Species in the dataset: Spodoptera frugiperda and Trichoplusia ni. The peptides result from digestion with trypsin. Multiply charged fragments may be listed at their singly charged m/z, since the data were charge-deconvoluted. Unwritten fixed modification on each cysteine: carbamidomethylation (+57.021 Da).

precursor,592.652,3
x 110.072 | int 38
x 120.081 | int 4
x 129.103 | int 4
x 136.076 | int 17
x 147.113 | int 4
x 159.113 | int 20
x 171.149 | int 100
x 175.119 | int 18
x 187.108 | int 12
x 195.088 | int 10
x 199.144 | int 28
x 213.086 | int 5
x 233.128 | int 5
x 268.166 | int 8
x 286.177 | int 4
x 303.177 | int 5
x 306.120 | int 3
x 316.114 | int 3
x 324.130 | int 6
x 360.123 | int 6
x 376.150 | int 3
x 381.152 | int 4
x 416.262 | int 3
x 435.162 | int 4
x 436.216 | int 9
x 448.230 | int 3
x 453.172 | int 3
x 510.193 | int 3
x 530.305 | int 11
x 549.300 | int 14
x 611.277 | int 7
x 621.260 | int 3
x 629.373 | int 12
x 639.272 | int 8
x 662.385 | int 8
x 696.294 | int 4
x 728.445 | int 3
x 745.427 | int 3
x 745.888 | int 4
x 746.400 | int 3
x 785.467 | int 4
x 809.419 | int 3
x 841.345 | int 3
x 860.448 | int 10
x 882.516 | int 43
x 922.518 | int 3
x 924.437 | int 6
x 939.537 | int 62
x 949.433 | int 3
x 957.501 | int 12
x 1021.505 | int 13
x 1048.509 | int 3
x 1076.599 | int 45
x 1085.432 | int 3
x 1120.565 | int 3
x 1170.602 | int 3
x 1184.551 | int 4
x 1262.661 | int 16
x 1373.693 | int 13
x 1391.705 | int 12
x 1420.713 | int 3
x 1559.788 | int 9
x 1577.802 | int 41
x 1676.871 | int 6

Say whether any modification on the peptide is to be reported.
Nope.

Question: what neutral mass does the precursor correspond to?
1774.934 Da; that is (m/z − 1.00728) times 3.

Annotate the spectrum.
175.119: y1 +R
303.177: y2 +Q
416.262: y3 +L
530.305: y4 +N
629.373: y5 +V
728.445: y6 +V
785.467: y7 +G
882.516: y8 +P
939.537: y9 +G
1076.599: y10 +H
1262.661: y12 +GE
1391.705: y13 +E
745.888: y14^2 +V
1577.802: y15 +S
1676.871: y16 +V
199.144: b2 +VV
286.177: b3 +S
1048.509: b11
922.518: y9-17
1373.693: y13-18
1559.788: y15-18
268.166: b3-18
171.149: a2
159.113: int(VS-28)
187.108: int(VS)
195.088: int(HG)
306.120: int(GEH-18)
316.114: int(EGE)
324.130: int(GEH)
381.152: int(GEHG)
453.172: int(EGEH)
110.072: imm. H

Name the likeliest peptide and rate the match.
{"VVSVEGEHGPGVVNLQR": "almost certain, 99%"}

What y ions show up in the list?
y1, y2, y3, y4, y5, y6, y7, y8, y9, y10, y12, y13, y14, y15 and y16.

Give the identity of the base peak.
The signal at m/z 171.149 corresponds to a2, namely the first 2 residues (VV), charge 1+, minus CO.

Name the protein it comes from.
Ras-related protein Rab-33 (LOC118271125, A0A2H1VG14, Spodoptera frugiperda), residues 191 to 207.